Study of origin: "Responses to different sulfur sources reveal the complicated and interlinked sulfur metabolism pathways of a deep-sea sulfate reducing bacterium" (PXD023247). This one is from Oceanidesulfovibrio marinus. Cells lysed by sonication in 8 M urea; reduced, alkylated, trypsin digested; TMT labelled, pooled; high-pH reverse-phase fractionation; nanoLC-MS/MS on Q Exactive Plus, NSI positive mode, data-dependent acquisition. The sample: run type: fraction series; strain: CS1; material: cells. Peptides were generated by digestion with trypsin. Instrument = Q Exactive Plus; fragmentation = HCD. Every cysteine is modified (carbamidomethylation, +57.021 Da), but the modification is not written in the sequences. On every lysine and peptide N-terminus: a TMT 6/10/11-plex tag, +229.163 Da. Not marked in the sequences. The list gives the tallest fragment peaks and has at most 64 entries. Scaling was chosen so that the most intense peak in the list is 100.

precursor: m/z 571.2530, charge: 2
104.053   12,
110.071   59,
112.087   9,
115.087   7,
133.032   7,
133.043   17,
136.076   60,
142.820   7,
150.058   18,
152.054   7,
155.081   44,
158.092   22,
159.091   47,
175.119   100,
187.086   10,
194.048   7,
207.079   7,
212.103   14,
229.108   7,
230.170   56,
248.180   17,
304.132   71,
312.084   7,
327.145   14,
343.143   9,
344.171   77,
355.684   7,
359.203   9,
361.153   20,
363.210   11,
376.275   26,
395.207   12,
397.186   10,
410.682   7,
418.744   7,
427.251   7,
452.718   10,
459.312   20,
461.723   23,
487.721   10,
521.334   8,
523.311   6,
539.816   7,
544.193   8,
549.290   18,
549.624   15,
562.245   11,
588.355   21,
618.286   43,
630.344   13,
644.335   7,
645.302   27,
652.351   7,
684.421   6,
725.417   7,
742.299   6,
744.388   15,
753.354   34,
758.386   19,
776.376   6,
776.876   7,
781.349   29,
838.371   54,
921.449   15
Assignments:
m/z 104.053: imm M
m/z 133.043: imm C(cam)
m/z 136.076: imm Y
m/z 150.058: y(1)
m/z 207.079: y(2)
m/z 212.103: internal GPG
m/z 230.170: intact tag
m/z 304.132: y(3)
m/z 343.143: y(4)-18
m/z 361.153: y(4)
m/z 562.245: prec-18^2+
m/z 618.286: b(5)
m/z 753.354: a(6)
m/z 781.349: b(6)
m/z 838.371: b(7)
Candidates:
#1 GGCGGYGPGM (99%)
Modified residues: only the fixed ones
Elemental formula: C44[13C]4H73N12[15N]O15S2
Theoretical neutral mass: 1140.4895 Da
Error: +1.7 ppm
Share of listed intensity explained: 35%
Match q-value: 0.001
Precursor neutral mass: 1140.491 Da
Cleavage: one end was not made by the enzyme
Residues the ladder does not order: G1-G5